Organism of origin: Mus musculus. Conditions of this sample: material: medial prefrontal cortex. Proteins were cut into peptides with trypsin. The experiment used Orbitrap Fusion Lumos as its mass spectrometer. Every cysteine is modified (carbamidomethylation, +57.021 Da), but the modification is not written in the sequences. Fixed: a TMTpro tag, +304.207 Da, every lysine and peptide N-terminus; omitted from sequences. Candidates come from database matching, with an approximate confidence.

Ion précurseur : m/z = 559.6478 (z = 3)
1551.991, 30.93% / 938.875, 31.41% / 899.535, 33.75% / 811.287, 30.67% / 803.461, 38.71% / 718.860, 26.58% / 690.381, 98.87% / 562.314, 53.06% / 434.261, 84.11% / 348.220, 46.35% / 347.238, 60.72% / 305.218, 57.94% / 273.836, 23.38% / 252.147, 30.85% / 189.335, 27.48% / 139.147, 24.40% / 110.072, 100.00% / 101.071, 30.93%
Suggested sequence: EQQLAEIETRR, good
PTMs: only the fixed ones | Share of listed intensity explained: 37% | Bond coverage: 4 of 10 | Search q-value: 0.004 | Source protein: BOS complex subunit NOMO1 (Nomo1, Q6GQT9) | Location: 700-710 | Taxon: Mus musculus | Residues the ladder does not order: A5-R11
Fragment ions: 434.26 b1, 562.31 b2, 690.38 b3, 803.46 b4, 101.07 imm. Q